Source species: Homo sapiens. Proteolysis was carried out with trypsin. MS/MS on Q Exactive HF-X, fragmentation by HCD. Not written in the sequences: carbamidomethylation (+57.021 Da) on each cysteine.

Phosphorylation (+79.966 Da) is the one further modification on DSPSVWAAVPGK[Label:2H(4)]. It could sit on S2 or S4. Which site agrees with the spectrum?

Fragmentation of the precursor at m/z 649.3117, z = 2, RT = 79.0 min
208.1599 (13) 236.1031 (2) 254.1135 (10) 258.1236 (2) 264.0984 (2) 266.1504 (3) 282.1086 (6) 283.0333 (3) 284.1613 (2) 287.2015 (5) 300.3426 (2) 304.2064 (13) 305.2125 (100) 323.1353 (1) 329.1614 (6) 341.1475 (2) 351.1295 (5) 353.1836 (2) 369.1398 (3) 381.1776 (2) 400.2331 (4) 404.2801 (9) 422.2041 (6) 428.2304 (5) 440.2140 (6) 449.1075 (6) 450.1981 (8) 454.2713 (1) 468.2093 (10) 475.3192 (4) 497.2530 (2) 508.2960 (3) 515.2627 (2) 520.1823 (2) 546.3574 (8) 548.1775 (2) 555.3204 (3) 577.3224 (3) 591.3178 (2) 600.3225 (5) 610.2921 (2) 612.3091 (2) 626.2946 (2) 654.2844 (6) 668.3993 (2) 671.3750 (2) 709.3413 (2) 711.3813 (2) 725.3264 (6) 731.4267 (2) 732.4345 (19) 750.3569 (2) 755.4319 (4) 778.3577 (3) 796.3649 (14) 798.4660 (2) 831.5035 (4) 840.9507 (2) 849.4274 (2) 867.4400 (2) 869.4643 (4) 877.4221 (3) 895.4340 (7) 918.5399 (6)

Putting the modification on S2 matches b2 at 283.0333, y10++ at 508.2960 and y9 at 918.5399; putting it on S4 does not. So it is S2: DS[Phospho]PSVWAAVPGK[Label:2H(4)].

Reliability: 99%
Fragment annotation: y2 (208.16), int. WA (258.12), int. PSV-H2O (266.15), b3-H3PO4 (282.11), b2 (283.03), int. PSV (284.16), y3-H2O (287.20), y3 (305.21), int. WAA (329.16), b4-H3PO4 (369.14), y4 (404.28), int. VWAA (428.23), b4-H2O (449.11), b5-H3PO4 (468.21), y5 (475.32), y10++ (508.30), y6 (546.36), b5-H2O (548.18), parent-H3PO4++ (600.32), b6-H3PO4 (654.28), b7-H3PO4 (725.33), y7 (732.43), b8-H3PO4 (796.36), y8 (831.50), b9-H3PO4 (895.43), y9 (918.54)